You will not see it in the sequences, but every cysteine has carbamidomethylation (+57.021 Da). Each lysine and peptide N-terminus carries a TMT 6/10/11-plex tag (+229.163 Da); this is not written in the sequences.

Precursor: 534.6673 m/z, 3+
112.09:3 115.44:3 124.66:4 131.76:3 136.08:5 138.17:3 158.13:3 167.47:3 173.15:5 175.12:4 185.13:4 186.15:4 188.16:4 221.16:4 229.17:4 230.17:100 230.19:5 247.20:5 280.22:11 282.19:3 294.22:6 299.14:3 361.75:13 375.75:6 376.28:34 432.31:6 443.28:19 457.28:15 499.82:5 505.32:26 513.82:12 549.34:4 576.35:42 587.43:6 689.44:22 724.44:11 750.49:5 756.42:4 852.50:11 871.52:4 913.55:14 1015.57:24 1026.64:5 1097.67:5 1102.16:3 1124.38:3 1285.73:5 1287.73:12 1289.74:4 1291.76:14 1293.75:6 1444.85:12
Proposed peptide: KYYLAEK
How sure: 0.99
Modifications: only the fixed ones
Molecular formula: C68[13C]12H127N12[15N]3O18
Mass error: +0.2 ppm
Explained intensity: 64%
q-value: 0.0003
From protein: Tyrosine-protein kinase Tec (TEC, P42680)
Residues: 311-317
Observed mass: 1600.980 Da
Fragment ions:
mz,ion
136.08,immonium Y
185.13,int LA
230.17,tag ion
294.22,b1 2+
375.75,b2 2+
376.28,y1
457.28,b3 2+
505.32,y2
513.82,b4 2+
549.34,b5 2+
576.35,y3
587.43,b1
689.44,y4
750.49,b2
852.50,y5
913.55,b3
1015.57,y6
1026.64,b4
1097.67,b5

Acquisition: Organism of origin: Homo sapiens. Sample conditions: material: lysate mix of HEK293, K-562, HepG2 cells and placenta; method: kinobeads pull-down, TMT labelled. Digested with trypsin.